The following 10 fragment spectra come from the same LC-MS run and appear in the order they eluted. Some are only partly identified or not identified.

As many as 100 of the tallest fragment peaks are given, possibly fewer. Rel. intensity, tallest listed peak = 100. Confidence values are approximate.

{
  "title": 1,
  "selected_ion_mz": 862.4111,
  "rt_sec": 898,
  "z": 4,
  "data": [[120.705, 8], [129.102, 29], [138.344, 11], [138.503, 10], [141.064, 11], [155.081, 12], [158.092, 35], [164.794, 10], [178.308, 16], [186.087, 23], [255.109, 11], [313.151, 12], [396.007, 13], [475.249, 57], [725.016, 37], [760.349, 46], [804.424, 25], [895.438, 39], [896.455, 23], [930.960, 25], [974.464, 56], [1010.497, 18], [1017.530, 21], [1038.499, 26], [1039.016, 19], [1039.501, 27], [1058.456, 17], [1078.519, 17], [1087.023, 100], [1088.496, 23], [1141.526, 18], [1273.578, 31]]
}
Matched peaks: 475.249 y5 | 804.424 y9 | 1017.530 y11 | 895.438 y19++ | 930.960 y20++ | 974.464 y21++ | 1038.499 y23++ | 1087.023 y24++ | 725.016 y24+++ | 186.087 b2 | 1273.578 b15 | 129.102 y1-H2O | 1078.519 y24-NH3++ | 1141.526 b14-H2O | 158.092 a2 | 155.081 internal-PG | 313.151 internal-TNP
Top hit: NAGGSKPSSGSAGTNPGASAGGNGETEKNVGGSKPSSGK selected as M+1, probability 0.60

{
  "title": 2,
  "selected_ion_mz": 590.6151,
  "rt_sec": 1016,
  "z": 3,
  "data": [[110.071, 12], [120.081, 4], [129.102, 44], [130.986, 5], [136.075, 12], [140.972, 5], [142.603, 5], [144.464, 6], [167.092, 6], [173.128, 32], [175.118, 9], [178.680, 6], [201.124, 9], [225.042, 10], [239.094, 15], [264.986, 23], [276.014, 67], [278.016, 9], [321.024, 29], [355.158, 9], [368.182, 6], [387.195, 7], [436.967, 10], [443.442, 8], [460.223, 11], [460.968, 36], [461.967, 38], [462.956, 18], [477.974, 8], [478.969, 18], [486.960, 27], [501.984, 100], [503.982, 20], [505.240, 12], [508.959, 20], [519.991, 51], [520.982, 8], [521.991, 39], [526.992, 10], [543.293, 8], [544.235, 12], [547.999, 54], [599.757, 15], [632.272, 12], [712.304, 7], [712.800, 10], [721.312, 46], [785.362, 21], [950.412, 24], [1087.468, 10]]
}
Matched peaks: 175.118 y1 | 460.223 y5 | 632.272 y7 | 950.412 y11 | 1087.468 y12 | 544.235 y12++ | 721.312 y15++ | 785.362 y16++ | 201.124 b2 | 599.757 y13-NH3++ | 712.304 y15-H2O++ | 712.800 y15-NH3++ | 173.128 a2 | 355.158 internal-PEQ | 110.071 imm. H | 120.081 imm. F
Top hit: TVKPEQHGGGFGDNGGGR, probability 0.90

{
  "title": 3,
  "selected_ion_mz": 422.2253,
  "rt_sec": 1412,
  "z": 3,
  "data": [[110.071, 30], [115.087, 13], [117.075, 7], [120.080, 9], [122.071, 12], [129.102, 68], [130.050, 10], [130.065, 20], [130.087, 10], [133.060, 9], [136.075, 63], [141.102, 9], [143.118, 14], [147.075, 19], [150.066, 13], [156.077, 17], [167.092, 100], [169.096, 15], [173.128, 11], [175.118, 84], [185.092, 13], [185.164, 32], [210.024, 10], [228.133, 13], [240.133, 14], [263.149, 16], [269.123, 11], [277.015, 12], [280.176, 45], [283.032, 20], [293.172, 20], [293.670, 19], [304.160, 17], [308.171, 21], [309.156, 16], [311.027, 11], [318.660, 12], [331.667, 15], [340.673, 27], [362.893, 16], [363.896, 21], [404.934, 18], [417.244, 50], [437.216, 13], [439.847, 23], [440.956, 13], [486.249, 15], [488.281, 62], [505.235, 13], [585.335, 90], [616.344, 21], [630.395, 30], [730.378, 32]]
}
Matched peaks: 175.118 y1 | 304.160 y2 | 417.244 y3 | 488.281 y4 | 585.335 y5 | 293.172 y5++ | 308.171 b2 | 437.216 b3 | 340.673 b5++ | 331.667 b5-H2O++ | 167.092 a1 | 280.176 a2 | 141.102 internal-PA-CO | 169.096 internal-PA | 110.071 imm. H
Top hit: H(+57.02)IEKDPALER, probability 0.40; or (+57.02)-HIEKDPALER, probability 0.30

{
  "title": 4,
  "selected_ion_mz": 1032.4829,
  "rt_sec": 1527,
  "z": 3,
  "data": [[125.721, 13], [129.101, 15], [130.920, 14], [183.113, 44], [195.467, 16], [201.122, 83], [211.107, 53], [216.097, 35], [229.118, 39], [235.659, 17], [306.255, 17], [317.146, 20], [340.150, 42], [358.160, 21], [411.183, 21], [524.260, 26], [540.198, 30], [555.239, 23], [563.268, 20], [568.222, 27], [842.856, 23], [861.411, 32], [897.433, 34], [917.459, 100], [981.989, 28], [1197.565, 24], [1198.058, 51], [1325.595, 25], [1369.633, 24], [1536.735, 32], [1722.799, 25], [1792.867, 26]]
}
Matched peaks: 563.268 y5 | 917.459 y8 | 1536.735 y14 | 861.411 y16++ | 1792.867 y17 | 981.989 y19++ | 1197.565 y23++ | 229.118 b2 | 358.160 b3 | 129.101 y1-H2O | 211.107 b2-H2O | 340.150 b3-H2O | 411.183 b4-H2O | 555.239 b6-H2O | 201.122 a2 | 216.097 internal-SQ | 317.146 internal-QST | 1198.058 y23++ isotope
Top hit: EVEAGSQSTNEGIAGQSSSTEKPKEEESAK selected as M+1, probability 0.75; or EVEAGSQSTN(+0.98)EGIAGQSSSTEKPKEEESAK, probability 0.10

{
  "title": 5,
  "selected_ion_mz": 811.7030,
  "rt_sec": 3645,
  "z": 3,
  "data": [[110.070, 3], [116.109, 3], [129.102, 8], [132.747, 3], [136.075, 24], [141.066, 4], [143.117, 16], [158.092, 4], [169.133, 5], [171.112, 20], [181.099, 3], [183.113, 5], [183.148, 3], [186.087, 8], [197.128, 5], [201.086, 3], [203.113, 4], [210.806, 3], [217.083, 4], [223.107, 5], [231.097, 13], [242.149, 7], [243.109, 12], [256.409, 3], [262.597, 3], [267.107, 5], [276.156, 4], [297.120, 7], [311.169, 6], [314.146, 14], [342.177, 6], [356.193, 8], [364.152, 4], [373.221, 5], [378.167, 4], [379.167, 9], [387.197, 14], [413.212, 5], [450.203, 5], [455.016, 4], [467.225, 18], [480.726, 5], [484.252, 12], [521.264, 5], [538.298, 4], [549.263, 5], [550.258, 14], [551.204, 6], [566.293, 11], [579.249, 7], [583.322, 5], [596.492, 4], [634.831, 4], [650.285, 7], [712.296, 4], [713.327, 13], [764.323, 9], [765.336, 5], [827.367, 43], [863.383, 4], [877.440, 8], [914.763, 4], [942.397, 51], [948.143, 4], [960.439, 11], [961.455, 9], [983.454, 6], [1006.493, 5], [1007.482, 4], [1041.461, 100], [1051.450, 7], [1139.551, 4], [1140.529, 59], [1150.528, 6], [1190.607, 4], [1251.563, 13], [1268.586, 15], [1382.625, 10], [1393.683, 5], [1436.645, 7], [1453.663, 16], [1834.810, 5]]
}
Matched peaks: 276.156 y2 | 551.204 y4 | 650.285 y5 | 764.323 y6 | 863.383 y7 | 960.439 y8 | 480.726 y8++ | 983.454 y17++ | 217.083 b2 | 129.102 y1-H2O | 267.107 y4-H2O++ | 110.070 imm. H | 136.075 imm. Y
Top hit: ESSYPLVHETAEEPVNVC(+57.02)DEK selected as M+1, probability 0.80

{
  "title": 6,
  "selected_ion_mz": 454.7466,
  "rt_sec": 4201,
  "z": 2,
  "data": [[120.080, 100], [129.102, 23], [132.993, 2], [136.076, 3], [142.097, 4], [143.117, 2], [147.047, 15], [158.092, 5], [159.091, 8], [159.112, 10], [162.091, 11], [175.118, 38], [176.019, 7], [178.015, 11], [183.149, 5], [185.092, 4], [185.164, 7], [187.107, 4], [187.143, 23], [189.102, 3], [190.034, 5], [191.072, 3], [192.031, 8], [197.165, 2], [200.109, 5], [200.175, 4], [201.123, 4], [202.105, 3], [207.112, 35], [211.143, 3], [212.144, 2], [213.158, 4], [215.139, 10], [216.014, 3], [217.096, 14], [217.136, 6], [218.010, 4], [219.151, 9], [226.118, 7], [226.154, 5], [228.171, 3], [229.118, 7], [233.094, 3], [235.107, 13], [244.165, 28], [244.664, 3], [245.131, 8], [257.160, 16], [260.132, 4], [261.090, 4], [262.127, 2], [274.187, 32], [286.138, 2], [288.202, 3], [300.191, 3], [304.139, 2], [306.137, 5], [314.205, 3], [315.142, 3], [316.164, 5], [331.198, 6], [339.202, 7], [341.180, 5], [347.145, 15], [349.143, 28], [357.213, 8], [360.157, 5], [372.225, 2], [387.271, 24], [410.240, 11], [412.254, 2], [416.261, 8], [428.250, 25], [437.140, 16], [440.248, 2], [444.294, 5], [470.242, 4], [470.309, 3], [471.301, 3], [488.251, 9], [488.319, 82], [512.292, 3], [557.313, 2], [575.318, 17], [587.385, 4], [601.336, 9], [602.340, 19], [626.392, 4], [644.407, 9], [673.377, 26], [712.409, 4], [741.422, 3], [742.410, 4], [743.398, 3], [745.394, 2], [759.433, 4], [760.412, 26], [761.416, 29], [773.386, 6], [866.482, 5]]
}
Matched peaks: 175.118 y1 | 288.202 y2 | 416.261 y3 | 602.340 y4 | 673.377 y5 | 760.412 y6 | 235.107 b2 | 158.092 y1-NH3 | 217.096 b2-H2O | 207.112 a2 | 120.080 imm. F | 159.091 imm. W | 761.416 y6 isotope
Top hit: FSAWQIR selected as M+1, probability 0.99

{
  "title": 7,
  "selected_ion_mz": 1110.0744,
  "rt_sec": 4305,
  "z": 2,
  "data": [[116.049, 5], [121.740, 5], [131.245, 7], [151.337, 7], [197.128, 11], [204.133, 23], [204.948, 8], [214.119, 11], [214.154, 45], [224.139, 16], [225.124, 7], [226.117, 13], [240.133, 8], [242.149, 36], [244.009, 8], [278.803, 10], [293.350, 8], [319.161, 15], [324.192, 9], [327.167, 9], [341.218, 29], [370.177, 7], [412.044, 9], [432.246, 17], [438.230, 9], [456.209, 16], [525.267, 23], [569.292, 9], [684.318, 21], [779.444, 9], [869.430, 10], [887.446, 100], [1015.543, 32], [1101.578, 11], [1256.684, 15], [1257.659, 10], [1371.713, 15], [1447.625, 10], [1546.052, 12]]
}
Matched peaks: 204.133 y2 | 319.161 y3 | 432.246 y4 | 887.446 y8 | 1015.543 y9 | 1256.684 y11 | 1371.713 y12 | 242.149 b2 | 341.218 b3 | 869.430 y8-H2O | 224.139 b2-H2O | 225.124 b2-NH3 | 324.192 b3-NH3 | 438.230 b4-NH3 | 525.267 b5-NH3 | 214.154 a2 | 214.119 internal-VN | 226.117 internal-PQ | 327.167 internal-PQT | 456.209 internal-PQTE | 569.292 internal-PQTEL | 684.318 internal-PQTELD
Top hit: QLVNSSFADLQKPQTELDGK selected as M+1, probability 0.90

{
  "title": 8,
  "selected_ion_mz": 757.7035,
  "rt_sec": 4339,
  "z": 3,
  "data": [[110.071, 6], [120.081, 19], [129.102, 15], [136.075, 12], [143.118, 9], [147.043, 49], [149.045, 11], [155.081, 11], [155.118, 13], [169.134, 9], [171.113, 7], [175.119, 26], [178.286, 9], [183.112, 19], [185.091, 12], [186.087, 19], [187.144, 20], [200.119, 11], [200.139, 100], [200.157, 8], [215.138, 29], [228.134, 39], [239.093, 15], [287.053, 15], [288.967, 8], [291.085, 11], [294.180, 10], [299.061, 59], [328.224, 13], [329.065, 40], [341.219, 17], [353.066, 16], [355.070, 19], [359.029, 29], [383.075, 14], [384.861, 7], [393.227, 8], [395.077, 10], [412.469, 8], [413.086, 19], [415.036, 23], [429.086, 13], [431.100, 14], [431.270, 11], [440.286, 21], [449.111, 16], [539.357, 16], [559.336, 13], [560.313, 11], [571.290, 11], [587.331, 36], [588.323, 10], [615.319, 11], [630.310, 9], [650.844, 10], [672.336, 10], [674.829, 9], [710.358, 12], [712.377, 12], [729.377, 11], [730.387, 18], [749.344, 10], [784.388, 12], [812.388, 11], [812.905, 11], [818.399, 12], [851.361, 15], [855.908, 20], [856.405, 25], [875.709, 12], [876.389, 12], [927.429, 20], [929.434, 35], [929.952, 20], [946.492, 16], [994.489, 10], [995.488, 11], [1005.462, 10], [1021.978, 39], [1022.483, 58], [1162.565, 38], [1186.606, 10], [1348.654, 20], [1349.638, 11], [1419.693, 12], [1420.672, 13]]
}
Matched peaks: 175.119 y1 | 431.270 y3 | 560.313 y4 | 818.399 y6 | 946.492 y7 | 1162.565 y9 | 1348.654 y10 | 674.829 y10++ | 1419.693 y11 | 812.388 y13++ | 929.434 y15++ | 1021.978 y17++ | 228.134 b2 | 672.336 y5-NH3 | 200.139 a2 | 120.081 imm. F | 1022.483 y17++ isotope
Top hit: NIGQFSGFAWSEKEEEKQR selected as M+1, probability 0.99

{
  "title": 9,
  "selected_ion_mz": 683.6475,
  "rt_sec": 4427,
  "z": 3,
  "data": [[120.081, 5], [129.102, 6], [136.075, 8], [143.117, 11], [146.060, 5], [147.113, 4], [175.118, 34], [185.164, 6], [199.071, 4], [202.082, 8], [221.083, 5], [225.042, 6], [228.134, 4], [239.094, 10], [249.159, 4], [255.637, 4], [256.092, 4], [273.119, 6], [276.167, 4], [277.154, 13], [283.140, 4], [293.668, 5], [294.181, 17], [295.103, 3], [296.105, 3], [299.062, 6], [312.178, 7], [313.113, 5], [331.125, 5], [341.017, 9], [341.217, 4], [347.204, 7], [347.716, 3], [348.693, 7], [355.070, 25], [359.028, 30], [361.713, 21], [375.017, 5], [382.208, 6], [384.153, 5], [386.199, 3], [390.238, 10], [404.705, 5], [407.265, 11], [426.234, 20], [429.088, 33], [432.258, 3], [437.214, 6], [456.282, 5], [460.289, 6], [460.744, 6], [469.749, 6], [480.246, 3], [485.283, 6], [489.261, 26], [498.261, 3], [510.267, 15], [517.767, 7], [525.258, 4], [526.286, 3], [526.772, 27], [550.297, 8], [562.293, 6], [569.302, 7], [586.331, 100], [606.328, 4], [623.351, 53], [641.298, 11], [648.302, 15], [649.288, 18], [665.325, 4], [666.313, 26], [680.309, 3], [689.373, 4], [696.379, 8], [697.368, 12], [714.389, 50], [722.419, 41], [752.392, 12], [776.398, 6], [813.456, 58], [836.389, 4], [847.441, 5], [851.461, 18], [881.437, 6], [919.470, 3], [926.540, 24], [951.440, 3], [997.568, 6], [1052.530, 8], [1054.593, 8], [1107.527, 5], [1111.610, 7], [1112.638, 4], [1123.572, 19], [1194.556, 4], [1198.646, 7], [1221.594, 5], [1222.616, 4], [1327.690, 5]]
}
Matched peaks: 175.118 y1 | 276.167 y2 | 347.204 y3 | 460.289 y4 | 623.351 y5 | 312.178 y5++ | 752.392 y6 | 881.437 y7 | 283.140 b4++ | 680.309 b5 | 836.389 b7 | 951.440 b8 | 606.328 y5-NH3 | 296.105 a2 | 136.075 imm. Y
Top hit: C(+57.02)YKLDGVDDTEEYLATR selected as M+1, probability 0.90

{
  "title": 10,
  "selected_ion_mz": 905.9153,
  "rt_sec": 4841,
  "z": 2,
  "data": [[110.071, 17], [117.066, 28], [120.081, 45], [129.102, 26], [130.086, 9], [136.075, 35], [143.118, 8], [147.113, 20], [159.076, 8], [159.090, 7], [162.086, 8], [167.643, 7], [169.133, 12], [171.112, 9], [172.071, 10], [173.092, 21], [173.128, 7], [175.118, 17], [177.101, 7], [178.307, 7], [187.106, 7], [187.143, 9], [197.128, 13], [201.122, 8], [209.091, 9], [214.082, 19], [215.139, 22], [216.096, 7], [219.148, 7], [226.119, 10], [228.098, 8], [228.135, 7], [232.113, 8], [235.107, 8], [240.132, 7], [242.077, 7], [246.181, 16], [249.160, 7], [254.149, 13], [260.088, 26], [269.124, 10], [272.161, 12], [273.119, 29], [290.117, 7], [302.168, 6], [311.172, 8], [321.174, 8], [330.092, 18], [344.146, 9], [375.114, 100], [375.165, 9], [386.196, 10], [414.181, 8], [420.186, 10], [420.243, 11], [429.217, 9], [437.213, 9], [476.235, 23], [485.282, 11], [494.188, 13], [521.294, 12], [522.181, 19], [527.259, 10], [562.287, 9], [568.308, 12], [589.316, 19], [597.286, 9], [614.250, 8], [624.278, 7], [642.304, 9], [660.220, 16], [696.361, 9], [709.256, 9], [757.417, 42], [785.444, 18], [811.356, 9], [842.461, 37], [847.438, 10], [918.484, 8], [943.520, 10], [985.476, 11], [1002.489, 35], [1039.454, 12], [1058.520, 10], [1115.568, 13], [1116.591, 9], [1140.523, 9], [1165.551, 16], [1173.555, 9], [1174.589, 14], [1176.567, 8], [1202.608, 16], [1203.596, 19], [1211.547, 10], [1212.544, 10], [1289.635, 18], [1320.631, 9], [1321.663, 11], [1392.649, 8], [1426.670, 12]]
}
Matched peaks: 147.113 y1 | 246.181 y2 | 476.235 y4 | 589.316 y5 | 785.444 y7 | 842.461 y8 | 1002.489 y9 | 1115.568 y10 | 1202.608 y11 | 1289.635 y12 | 260.088 b2 | 375.114 b3 | 522.181 b4 | 129.102 y1-H2O | 130.086 y1-NH3 | 242.077 b2-H2O | 117.066 a1 | 494.188 a4 | 254.149 internal-GPV | 344.146 internal-IDD | 414.181 internal-C(+57.02)GPV | 120.081 imm. F
Top hit: (+57.02)-SDDFSSLC(+57.02)GPVIDDVK, probability 0.70

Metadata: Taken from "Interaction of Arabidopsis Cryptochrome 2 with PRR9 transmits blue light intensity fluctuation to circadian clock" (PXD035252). The biological material was derived from Arabidopsis thaliana. Recorded for this sample: genotype: PRR9:PRR9-GFP transgenic; material: seedlings; treatment: blue light 40 µmol m-2 s-1; time: 5 h blue light from ZT0 (ZT5); medium: MS medium with 3% sucrose; extract: GFP-Trap immunoprecipitation of PRR9-GFP, on-bead trypsin digest. Proteins were subjected to digestion with trypsin. Spectra from Orbitrap Fusion Lumos, fragmentation method HCD.